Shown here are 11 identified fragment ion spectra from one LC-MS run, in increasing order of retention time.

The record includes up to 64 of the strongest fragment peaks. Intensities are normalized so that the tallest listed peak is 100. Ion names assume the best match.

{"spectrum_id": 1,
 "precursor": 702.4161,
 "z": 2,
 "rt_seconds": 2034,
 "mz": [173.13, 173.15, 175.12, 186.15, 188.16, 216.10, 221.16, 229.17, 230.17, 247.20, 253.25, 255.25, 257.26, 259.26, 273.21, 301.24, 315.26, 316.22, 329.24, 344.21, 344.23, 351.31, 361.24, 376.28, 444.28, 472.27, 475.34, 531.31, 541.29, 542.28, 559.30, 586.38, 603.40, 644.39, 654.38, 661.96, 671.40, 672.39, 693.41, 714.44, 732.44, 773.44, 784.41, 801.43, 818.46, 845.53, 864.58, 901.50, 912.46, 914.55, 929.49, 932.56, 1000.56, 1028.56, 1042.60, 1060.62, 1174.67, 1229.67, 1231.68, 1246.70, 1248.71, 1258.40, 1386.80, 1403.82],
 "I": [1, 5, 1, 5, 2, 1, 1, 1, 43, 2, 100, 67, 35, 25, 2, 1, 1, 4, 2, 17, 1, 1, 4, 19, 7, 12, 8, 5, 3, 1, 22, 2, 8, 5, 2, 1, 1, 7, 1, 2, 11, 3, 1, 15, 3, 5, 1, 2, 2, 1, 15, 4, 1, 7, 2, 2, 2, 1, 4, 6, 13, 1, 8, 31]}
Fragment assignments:
376.28  y(1)
475.34  y(2)
603.40  y(3)
732.44  y(4)
845.53  y(5)
932.56  y(6)
1060.62  y(7)
344.21  b(1)
472.27  b(2)
559.30  b(3)
672.39  b(4)
801.43  b(5)
929.49  b(6)
1028.56  b(7)
586.38  y(3)-17
714.44  y(4)-18
914.55  y(6)-18
1042.60  y(7)-18
541.29  b(3)-18
542.28  b(3)-17
654.38  b(4)-18
784.41  b(5)-17
912.46  b(6)-17
316.22  a(1)
444.28  a(2)
531.31  a(3)
644.39  a(4)
773.44  a(5)
901.50  a(6)
1000.56  a(7)
693.41  precursor-18^2
1403.82  precursor
230.17  whole tag
Sequence: (tmt)-NQSIEQVK(tmt) 0.99
PTMs: a TMT 6/10/11-plex tag on the N-terminus and a TMT 6/10/11-plex tag on K8; Elemental formula: C55[13C]8H108N14[15N]2O19

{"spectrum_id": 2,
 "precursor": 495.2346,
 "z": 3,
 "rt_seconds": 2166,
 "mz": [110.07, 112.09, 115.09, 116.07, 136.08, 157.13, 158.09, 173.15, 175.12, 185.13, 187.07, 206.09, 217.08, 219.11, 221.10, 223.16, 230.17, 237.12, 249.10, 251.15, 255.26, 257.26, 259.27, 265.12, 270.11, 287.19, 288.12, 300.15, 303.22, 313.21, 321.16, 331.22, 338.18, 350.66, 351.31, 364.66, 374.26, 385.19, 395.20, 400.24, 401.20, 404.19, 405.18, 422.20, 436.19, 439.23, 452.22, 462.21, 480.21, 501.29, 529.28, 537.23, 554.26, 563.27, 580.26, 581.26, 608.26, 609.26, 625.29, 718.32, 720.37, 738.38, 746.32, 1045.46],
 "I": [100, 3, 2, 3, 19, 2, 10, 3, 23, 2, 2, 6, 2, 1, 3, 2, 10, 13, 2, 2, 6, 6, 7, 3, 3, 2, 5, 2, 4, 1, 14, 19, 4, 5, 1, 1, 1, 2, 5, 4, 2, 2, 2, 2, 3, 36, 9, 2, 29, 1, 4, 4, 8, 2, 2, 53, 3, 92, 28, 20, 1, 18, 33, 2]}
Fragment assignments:
175.12  y(1)
338.18  y(2)
439.23  y(3)
554.26  y(4)
625.29  y(5)
738.38  y(6)
331.22  b(1)
480.21  b(2)
609.26  b(3)
746.32  b(4)
1045.46  b(7)
158.09  y(1)-17
321.16  y(2)-17
422.20  y(3)-17
537.23  y(4)-17
720.37  y(6)-18
462.21  b(2)-18
364.66  b(4)-18^2
303.22  a(1)
452.22  a(2)
581.26  a(3)
718.32  a(4)
157.13  internal LA-28
185.13  internal LA
187.07  internal AD
217.08  internal DT
223.16  internal HL-28
237.12  internal TY-28
251.15  internal HL
265.12  internal TY
270.11  internal ADT-18
288.12  internal ADT
300.15  internal LAD
401.20  internal LADT
110.07  imm(H)
112.09  imm(R-17)
136.08  imm(Y)
230.17  whole tag
Sequence: [+229.1629]-TC[+45.9877]EHLADTYR 0.90

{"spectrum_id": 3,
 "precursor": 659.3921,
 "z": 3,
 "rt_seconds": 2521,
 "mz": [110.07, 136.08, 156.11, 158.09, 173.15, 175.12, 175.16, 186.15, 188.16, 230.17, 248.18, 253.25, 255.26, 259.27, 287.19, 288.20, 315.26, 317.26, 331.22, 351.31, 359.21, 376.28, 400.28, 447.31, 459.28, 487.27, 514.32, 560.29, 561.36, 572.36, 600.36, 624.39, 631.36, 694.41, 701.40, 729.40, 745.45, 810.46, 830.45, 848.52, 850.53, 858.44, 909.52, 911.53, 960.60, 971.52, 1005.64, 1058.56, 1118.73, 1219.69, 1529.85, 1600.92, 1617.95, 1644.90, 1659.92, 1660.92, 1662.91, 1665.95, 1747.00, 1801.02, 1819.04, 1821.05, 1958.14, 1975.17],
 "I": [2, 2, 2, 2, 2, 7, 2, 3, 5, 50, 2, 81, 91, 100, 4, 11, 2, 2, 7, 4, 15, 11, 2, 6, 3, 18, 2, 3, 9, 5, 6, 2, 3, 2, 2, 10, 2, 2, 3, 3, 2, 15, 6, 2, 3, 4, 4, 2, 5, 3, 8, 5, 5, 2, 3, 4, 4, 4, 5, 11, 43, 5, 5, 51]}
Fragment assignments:
376.28  y(1)
447.31  y(2)
561.36  y(3)
1005.64  y(5)
1118.73  y(6)
624.39  y(7)^2
745.45  y(9)^2
1617.95  y(10)
359.21  b(1)
487.27  b(2)
600.36  b(3)
729.40  b(4)
858.44  b(5)
971.52  b(6)
1058.56  b(7)
1529.85  b(9)
331.22  a(1)
459.28  a(2)
572.36  a(3)
701.40  a(4)
830.45  a(5)
230.17  whole tag
Sequence: (tmt)-EQIEELSK(tmt)NAK(tmt) 0.99
PTMs: a TMT 6/10/11-plex tag on the N-terminus, a TMT 6/10/11-plex tag on K8 and a TMT 6/10/11-plex tag on K11; Elemental formula: C78[13C]12H153N18[15N]3O27

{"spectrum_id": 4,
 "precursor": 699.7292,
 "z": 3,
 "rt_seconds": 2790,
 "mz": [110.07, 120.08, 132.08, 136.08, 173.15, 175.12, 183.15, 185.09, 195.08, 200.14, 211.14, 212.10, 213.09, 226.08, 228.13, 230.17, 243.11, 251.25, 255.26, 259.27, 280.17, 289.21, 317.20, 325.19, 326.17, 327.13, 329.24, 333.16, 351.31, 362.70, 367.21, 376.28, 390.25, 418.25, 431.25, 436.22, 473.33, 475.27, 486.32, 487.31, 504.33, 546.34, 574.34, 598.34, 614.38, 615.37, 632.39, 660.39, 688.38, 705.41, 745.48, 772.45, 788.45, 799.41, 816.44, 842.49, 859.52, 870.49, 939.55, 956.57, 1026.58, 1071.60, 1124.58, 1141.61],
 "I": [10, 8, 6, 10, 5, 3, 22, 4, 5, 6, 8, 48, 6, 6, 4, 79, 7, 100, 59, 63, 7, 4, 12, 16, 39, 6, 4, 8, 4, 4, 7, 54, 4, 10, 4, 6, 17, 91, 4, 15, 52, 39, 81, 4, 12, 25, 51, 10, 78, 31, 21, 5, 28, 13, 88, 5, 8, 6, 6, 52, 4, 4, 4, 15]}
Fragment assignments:
376.28  y(1)
504.33  y(2)
632.39  y(3)
745.48  y(4)
859.52  y(5)
956.57  y(6)
1071.60  y(7)
317.20  b(1)
418.25  b(2)
475.27  b(3)
574.34  b(4)
688.38  b(5)
816.44  b(6)
1026.58  b(8)
1141.61  b(9)
486.32  y(2)-18
487.31  y(2)-17
614.38  y(3)-18
615.37  y(3)-17
842.49  y(5)-17
939.55  y(6)-17
799.41  b(6)-17
1124.58  b(9)-17
289.21  a(1)
390.25  a(2)
546.34  a(4)
660.39  a(5)
788.45  a(6)
183.15  internal PL-28
185.09  internal DP-28
200.14  internal NI-28
211.14  internal PL
212.10  internal PN
213.09  internal DP
228.13  internal NI
243.11  internal NQ
325.19  internal PNI
326.17  internal PLD
327.13  internal DPN
230.17  whole tag
Sequence: (tmt)-STGVNQPLDPNIQQK(tmt) 0.99
PTMs: a TMT 6/10/11-plex tag on the N-terminus and a TMT 6/10/11-plex tag on K15; Elemental formula: C85[13C]8H155N23[15N]2O29

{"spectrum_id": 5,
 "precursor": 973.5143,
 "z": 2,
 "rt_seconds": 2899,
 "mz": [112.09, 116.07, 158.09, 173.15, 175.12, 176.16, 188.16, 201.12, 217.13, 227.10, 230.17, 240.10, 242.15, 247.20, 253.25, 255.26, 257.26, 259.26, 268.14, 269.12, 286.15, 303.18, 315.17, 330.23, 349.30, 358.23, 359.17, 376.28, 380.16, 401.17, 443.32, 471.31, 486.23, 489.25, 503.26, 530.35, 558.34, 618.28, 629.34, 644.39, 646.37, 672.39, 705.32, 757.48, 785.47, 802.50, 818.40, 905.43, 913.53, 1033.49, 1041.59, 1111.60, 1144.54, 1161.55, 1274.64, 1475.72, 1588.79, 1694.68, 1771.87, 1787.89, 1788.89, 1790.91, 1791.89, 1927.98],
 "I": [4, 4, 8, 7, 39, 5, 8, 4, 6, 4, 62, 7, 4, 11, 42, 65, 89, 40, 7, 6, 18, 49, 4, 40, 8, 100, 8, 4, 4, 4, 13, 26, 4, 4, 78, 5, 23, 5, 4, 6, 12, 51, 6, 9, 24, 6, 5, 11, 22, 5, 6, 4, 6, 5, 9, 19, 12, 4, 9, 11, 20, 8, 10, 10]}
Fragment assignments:
175.12  y(1)
303.18  y(2)
503.26  y(4)
618.28  y(5)
705.32  y(6)
818.40  y(7)
905.43  y(8)
1033.49  y(9)
1161.55  y(10)
1274.64  y(11)
1475.72  y(13)
1588.79  y(14)
358.23  b(1)
471.31  b(2)
558.34  b(3)
672.39  b(4)
785.47  b(5)
913.53  b(6)
1041.59  b(7)
158.09  y(1)-17
286.15  y(2)-17
486.23  y(4)-17
1111.60  b(8)-17
330.23  a(1)
443.32  a(2)
530.35  a(3)
644.39  a(4)
757.48  a(5)
201.12  internal IS
242.15  internal LQ
315.17  internal ISN
112.09  imm(R-17)
230.17  whole tag
Sequence: (tmt)-QISNLQQSISDAEQR 0.99
PTMs: a TMT 6/10/11-plex tag on the N-terminus; Elemental formula: C77[13C]4H137N24[15N]O30

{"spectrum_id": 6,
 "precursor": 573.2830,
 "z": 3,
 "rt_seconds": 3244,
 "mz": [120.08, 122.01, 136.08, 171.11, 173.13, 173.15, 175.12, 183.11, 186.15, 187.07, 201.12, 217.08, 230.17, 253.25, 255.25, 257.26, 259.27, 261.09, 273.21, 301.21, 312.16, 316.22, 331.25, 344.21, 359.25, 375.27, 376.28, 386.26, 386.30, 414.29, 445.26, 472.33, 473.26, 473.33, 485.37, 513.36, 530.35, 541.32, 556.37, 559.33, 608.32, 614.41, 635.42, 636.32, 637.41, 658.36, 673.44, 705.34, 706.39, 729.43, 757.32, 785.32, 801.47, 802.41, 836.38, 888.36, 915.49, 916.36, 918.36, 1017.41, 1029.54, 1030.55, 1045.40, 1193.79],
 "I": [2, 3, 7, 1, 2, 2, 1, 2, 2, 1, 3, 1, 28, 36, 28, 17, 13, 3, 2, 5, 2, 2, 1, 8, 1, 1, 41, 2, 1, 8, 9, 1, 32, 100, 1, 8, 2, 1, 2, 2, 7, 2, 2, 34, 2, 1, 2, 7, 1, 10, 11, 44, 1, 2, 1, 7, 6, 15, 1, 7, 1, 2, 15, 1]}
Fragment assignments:
376.28  y(1)
473.33  y(2)
673.44  y(4)
344.21  b(1)
473.26  b(2)
636.32  b(3)
785.32  b(4)
916.36  b(5)
1045.40  b(6)
359.25  y(1)-17
556.37  y(3)-18
316.22  a(1)
445.26  a(2)
608.32  a(3)
757.32  a(4)
888.36  a(5)
1017.41  a(6)
173.13  internal VT-28
183.11  internal VT-18
201.12  internal VT
261.09  internal ME
136.08  imm(Y)
230.17  whole tag
Sequence: [+229.1629]-NEYC[+45.9877]MEVTPK[+229.1629] 0.90
Probably mixed in: (tmt)-ALVTDADNLTPK(tmt), charge 3, m/z 572.67; its peaks: b(2) 414.29, b(3) 513.36, b(4) 614.41, b(5) 729.43, b(7) 915.49, b(8) 1029.54

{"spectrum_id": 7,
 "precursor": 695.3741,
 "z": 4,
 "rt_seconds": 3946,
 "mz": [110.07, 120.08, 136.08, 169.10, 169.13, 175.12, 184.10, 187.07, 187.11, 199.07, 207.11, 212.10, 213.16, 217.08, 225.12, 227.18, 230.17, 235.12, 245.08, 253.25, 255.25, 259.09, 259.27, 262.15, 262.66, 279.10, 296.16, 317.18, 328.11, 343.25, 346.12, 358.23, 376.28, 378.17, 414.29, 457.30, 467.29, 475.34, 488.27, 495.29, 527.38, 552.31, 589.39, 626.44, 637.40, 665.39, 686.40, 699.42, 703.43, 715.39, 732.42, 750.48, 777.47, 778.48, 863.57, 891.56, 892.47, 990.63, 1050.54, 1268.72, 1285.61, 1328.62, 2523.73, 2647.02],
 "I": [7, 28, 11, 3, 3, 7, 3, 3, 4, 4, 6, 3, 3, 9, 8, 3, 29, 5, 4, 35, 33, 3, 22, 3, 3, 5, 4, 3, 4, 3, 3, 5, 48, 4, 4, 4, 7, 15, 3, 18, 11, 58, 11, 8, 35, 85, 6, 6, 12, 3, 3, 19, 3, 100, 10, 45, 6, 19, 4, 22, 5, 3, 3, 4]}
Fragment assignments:
376.28  y(1)
475.34  y(2)
589.39  y(3)
703.43  y(4)
358.23  b(2)
495.29  b(3)
552.31  b(4)
665.39  b(5)
778.48  b(6)
891.56  b(7)
990.63  b(8)
1268.72  b(10)
686.40  y(4)-17
467.29  a(3)
637.40  a(5)
750.48  a(6)
863.57  a(7)
199.07  internal TD-18
213.16  internal IV
217.08  internal TD
227.18  internal II
245.08  internal DE
259.09  internal EE
279.10  internal YD
328.11  internal TDE-18
346.12  internal TDE
378.17  internal VYD
110.07  imm(H)
120.08  imm(F)
136.08  imm(Y)
230.17  whole tag
Sequence: (tmt)-GAHGIIIVYDVTDEESFNNVK(tmt) 0.99
PTMs: a TMT 6/10/11-plex tag on the N-terminus and a TMT 6/10/11-plex tag on K21; Elemental formula: C119[13C]8H198N28[15N]2O39

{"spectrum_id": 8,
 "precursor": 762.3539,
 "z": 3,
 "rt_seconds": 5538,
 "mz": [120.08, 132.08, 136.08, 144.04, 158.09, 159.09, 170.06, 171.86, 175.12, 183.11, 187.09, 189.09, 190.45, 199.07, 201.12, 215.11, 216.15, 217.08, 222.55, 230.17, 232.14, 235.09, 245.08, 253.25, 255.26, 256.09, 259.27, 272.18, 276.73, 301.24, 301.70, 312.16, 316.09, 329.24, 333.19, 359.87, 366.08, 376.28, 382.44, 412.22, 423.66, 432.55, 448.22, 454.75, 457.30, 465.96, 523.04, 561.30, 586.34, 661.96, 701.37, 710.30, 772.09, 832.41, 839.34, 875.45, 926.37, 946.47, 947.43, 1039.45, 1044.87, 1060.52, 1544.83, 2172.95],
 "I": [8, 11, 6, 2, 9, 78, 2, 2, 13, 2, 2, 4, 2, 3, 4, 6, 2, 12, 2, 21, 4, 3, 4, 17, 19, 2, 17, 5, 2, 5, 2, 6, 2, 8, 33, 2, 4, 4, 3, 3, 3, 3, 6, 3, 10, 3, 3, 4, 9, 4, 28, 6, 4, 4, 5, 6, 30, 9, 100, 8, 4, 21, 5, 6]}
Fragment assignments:
175.12  y(1)
232.14  y(2)
333.19  y(3)
448.22  y(4)
561.30  y(5)
710.30  y(6)
839.34  y(7)
926.37  y(8)
1039.45  y(9)
329.24  b(1)
457.30  b(2)
586.34  b(3)
701.37  b(4)
832.41  b(5)
947.43  b(6)
1060.52  b(7)
158.09  y(1)-17
215.11  y(2)-17
301.24  a(1)
183.11  internal LS-18
189.09  internal SE-28
199.07  internal SE-18
201.12  internal LS
217.08  internal SE
245.08  internal ED
366.08  internal SEC[+45.9877]
159.09  imm(W)
230.17  whole tag
Sequence: [+229.1629]-VQEDMDLWLSEC[+45.9877]IDTGR 0.90

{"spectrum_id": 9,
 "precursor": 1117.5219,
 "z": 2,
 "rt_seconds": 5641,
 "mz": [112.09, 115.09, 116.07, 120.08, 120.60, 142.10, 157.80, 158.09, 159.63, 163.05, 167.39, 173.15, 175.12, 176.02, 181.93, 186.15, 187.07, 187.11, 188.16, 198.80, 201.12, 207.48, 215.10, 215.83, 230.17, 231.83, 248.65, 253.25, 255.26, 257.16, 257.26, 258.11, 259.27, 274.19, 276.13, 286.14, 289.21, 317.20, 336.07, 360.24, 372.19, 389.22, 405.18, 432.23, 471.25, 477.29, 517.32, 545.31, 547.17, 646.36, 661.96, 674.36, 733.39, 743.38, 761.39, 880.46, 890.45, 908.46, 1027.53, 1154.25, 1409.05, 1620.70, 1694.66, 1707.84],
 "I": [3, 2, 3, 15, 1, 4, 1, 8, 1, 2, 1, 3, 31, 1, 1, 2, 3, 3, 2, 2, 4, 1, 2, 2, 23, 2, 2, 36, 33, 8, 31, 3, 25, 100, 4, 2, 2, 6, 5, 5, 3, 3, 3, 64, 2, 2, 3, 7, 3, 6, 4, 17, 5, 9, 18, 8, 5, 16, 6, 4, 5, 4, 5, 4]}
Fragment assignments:
175.12  y(1)
274.19  y(2)
389.22  y(3)
317.20  b(1)
432.23  b(2)
545.31  b(3)
674.36  b(4)
761.39  b(5)
908.46  b(6)
158.09  y(1)-17
257.16  y(2)-17
372.19  y(3)-17
471.25  y(4)-17
743.38  b(5)-18
890.45  b(6)-18
289.21  a(1)
517.32  a(3)
646.36  a(4)
733.39  a(5)
880.46  a(6)
187.07  internal GE
187.11  internal VD-28
215.10  internal VD
258.11  internal QE
276.13  internal FQ
286.14  internal GEV
336.07  internal EC[+45.9877]G
405.18  internal FQE
112.09  imm(R-17)
120.08  imm(F)
230.17  whole tag
Sequence: [+229.1629]-SDIESFFQEC[+45.9877]GEVVDVR 0.90

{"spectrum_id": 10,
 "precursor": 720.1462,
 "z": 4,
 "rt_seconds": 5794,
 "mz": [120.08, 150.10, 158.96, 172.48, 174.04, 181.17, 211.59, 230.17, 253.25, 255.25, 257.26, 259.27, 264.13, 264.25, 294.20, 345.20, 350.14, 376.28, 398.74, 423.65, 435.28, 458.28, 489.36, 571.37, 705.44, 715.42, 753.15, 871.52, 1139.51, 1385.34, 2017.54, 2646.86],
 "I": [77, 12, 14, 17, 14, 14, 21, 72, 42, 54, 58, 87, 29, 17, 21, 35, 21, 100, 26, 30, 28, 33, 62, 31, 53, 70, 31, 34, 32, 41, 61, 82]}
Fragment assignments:
376.28  y(1)
489.36  y(2)
705.44  y(4)
345.20  b(1)
458.28  b(2)
571.37  b(3)
715.42  b(5)
871.52  b(7)
120.08  imm(F)
230.17  whole tag
Sequence: (tmt)-DILGSVGAEAEDGNIELFLSEIK(tmt) 0.90
PTMs: a TMT 6/10/11-plex tag on the N-terminus and a TMT 6/10/11-plex tag on K23; Elemental formula: C122[13C]8H211N27[15N]2O43

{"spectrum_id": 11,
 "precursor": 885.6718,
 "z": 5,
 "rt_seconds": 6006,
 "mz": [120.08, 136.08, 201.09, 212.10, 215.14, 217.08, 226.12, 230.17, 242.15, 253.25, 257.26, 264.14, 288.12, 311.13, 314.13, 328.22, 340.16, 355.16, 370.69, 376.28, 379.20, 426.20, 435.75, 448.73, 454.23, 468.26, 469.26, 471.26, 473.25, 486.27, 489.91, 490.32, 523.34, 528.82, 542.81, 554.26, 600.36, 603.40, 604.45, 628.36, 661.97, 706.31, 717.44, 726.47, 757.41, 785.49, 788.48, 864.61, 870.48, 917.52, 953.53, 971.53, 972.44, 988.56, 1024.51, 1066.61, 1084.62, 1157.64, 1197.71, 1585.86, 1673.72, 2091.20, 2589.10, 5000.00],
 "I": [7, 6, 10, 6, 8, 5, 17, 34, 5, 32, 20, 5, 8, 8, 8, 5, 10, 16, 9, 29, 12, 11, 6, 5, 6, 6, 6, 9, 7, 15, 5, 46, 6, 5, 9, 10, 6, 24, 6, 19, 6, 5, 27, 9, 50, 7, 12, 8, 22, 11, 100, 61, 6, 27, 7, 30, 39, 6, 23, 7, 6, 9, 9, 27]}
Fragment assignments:
376.28  y(1)
490.32  y(2)
603.40  y(3)
717.44  y(4)
788.48  y(5)
917.52  y(6)
988.56  y(7)
628.36  b(4)
757.41  b(5)
870.48  b(6)
971.53  b(7)
1084.62  b(8)
1197.71  b(9)
486.27  y(7)-17^2
542.81  y(8)-17^2
953.53  b(7)-18
1066.61  b(8)-18
600.36  a(4)
201.09  internal AE
212.10  internal NP
215.14  internal IT
217.08  internal TD
226.12  internal PQ
242.15  internal LQ
288.12  internal TDA
328.22  internal ITI
340.16  internal NPQ
355.16  internal PQE
426.20  internal PQEA
471.26  internal QQTL
554.26  internal PQEAQ
230.17  whole tag
Sequence: (tmt)-IGNNEITILVTDAESASDINPQEAQQTLQIAEANLNK(tmt) 0.90
PTMs: a TMT 6/10/11-plex tag on the N-terminus and a TMT 6/10/11-plex tag on K37; Elemental formula: C183[13C]8H317N49[15N]2O68

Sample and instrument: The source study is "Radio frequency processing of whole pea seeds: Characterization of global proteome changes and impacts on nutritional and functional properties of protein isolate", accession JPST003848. Sampled organism(s): Lathyrus oleraceus subsp. oleraceus. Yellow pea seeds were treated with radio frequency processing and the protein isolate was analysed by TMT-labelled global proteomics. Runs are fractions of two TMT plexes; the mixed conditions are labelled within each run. Digest: trypsin. Note that the instrument was Q Exactive.